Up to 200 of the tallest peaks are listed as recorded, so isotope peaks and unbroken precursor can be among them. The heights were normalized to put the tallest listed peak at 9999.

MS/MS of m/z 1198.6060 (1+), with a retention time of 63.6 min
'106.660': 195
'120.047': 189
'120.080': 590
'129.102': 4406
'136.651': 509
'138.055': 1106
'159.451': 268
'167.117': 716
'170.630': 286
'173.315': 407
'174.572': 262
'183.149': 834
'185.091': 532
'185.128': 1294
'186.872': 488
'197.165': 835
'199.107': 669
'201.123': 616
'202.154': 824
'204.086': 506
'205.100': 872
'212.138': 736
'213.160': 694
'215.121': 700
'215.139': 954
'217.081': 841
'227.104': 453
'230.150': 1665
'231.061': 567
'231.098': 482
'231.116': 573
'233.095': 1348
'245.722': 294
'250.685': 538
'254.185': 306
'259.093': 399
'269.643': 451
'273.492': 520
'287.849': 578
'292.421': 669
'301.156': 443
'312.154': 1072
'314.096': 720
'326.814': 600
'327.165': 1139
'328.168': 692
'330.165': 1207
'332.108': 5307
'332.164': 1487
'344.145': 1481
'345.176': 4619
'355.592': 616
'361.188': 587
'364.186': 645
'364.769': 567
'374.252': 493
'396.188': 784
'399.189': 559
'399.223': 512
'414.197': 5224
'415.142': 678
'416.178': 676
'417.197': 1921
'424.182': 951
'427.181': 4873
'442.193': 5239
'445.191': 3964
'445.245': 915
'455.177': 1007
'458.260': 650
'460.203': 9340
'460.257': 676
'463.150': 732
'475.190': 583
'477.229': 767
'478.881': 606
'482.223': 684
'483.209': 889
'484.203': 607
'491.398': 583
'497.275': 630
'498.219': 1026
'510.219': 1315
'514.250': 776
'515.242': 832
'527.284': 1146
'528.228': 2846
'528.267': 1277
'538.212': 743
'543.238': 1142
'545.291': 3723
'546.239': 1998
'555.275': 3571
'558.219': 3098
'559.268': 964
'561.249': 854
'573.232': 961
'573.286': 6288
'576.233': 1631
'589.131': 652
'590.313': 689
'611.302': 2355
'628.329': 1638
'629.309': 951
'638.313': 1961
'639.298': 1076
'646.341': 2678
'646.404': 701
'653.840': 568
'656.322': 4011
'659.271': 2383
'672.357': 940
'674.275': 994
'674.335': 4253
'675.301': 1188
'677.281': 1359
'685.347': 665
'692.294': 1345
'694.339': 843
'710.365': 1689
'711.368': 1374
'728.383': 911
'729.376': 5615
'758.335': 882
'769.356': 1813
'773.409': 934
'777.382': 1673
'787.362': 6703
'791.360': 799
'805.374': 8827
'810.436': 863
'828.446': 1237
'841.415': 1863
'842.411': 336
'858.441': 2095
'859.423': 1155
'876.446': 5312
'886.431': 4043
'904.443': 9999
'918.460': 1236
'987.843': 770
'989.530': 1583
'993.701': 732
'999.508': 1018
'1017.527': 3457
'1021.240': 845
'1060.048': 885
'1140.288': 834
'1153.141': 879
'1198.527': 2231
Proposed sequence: KTDDLTMVLY, probability 99%
Molecular formula: C53H87N11O18S; Error: +3.0 ppm; Matched intensity: 43%; Cleavages seen: 8 of 9; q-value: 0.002; Protein's organism: Homo sapiens; Measured neutral mass: 1197.599 Da
Fragment ions:
a2: 202.154
b2: 230.150
int. DLT-H2O: 312.154
int. TDD-H2O: 314.096
int. DLT: 330.165
int. TDD: 332.108
int. TMV: 332.164
int. DDL: 344.145
b3: 345.176
int. TDDL: 445.191
int. LTMV: 445.245
b4: 460.203
a5: 545.291
b5-H2O: 555.275
b5: 573.286
a6: 646.341
b6-H2O: 656.322
b6: 674.335
a7: 777.382
b7-H2O: 787.362
b7: 805.374
a8: 876.446
b8-H2O: 886.431
b8: 904.443
a9: 989.530
b9-H2O: 999.508
b9: 1017.527

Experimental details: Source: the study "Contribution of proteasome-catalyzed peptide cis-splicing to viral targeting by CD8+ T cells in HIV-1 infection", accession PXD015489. Origin (species): Homo sapiens. Proteolytic digestion was not part of the sample preparation. Measured on Orbitrap Fusion Lumos.